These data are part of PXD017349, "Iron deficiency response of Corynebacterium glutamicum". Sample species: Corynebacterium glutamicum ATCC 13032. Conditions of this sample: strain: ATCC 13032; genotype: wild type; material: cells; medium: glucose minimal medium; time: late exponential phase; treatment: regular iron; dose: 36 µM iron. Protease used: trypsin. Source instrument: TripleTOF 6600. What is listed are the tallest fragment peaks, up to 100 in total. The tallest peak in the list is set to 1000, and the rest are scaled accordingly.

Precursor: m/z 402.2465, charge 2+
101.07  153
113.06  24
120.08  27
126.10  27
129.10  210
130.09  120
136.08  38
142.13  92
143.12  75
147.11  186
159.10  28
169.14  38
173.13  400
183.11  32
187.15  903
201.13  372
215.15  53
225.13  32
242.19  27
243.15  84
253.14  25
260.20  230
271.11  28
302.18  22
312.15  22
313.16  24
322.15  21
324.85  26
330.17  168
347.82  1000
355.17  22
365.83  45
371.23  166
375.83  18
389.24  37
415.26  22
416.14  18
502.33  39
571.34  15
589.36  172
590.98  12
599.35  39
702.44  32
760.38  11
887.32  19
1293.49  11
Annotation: 147.11 [y1], 260.20 [y2], 389.24 [y3], 502.33 [y4], 589.36 [y5], 702.44 [y6], 415.26 [b4], 129.10 [y1-18], 130.09 [y1-17], 242.19 [y2-18], 371.23 [y3-18], 243.15 [y4-17^2], 571.34 [y5-18], 187.15 [a2], 330.17 [SLE internal]
Call: TLSLELK [0.99]
PTMs: none; Formula: C36H66N8O12; Error: -2.0 ppm; Share of listed intensity explained: 47%; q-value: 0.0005; Protein match: Small ribosomal subunit protein uS8 (rpsH, Q8NSX8); Measured neutral mass: 802.478 Da